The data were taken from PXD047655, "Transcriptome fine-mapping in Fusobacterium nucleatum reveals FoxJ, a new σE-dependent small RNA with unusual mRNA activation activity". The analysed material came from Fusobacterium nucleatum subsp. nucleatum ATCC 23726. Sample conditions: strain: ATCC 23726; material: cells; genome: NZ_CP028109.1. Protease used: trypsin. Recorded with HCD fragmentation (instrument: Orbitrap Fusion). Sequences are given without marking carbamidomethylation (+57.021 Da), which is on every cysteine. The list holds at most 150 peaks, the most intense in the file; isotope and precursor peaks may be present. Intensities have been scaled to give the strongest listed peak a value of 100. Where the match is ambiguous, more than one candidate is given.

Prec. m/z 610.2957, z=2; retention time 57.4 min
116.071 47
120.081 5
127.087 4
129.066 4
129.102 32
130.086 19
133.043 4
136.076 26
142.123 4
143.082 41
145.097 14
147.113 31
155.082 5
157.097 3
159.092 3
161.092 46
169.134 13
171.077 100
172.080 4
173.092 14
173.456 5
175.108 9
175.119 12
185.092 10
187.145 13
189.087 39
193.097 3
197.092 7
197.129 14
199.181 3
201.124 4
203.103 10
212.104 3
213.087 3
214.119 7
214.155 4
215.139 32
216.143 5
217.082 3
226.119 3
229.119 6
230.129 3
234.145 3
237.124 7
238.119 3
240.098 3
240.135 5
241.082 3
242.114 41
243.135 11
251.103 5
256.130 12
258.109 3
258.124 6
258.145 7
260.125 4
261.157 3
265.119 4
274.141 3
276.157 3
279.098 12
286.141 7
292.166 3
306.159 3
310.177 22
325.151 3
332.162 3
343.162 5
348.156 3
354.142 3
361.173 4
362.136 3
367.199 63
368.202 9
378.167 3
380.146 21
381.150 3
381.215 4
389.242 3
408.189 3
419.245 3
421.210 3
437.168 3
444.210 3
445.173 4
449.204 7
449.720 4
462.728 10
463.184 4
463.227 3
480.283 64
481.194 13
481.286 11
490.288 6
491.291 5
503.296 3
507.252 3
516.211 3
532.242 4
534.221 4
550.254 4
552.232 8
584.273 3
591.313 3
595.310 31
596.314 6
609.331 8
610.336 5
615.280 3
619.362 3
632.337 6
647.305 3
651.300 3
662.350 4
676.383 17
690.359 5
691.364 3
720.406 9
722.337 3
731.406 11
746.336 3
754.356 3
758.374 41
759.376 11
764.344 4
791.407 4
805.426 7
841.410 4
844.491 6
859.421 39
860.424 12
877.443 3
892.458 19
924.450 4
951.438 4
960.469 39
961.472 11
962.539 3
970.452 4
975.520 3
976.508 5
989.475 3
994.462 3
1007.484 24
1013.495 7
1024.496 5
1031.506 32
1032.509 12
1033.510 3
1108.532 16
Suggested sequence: STATTYDIGYK
Estimated confidence: secure
Not ruled out: -
Modifications: none
Elemental formula: C54H82N12O20
Precursor error: +0.0 ppm
Backbone bonds with an ion: 9 of 10
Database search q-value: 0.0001
Source protein: Organic solvent tolerance protein OstA (HMPREF0397_0253, D5RAL8)
Stretches of unproven order: S1-T2
Matched peaks:
* 129.102 = y1-H2O
* 130.086 = y1-NH3
* 136.076 = immonium Y
* 145.097 = int TA-CO
* 147.113 = y1
* 155.082 = int TA-H2O
* 161.092 = a2
* 171.077 = b2-H2O
* 172.080 = b2-H2O iso1
* 173.092 = int TA
* 175.108 = int TT-CO
* 185.092 = int TT-H2O
* 189.087 = b2
* 201.124 = int DI-CO
* 203.103 = int TT
* 229.119 = int DI
* 237.124 = int TY-CO
* 242.114 = b3-H2O
* 251.103 = int YD-CO
* 256.130 = int TAT-H2O
* 260.125 = b3
* 265.119 = int TY
* 274.141 = int TAT
* 279.098 = int YD
* 286.141 = int DIG
* 292.166 = y2-H2O
* 310.177 = y2
* 343.162 = b4-H2O
* 361.173 = b4
* 362.136 = int TYD-H2O
* 367.199 = y3
* 368.202 = y3 iso1
* 380.146 = int TYD
* 381.150 = int TYD iso1
* 421.210 = y7-H2O++
* 444.210 = b5-H2O
* 449.204 = int YDIG
* 480.283 = y4
* 481.194 = int TTYD
* 481.286 = y4 iso1
* 507.252 = y9-H2O++
* 595.310 = y5
* 596.314 = y5 iso1
* 758.374 = y6
* 759.376 = y6 iso1
* 841.410 = y7-H2O
* 859.421 = y7
* 860.424 = y7 iso1
* 960.469 = y8
* 961.472 = y8 iso1
* 1013.495 = y9-H2O
* 1031.506 = y9
* 1032.509 = y9 iso1
* 1033.510 = y9 iso2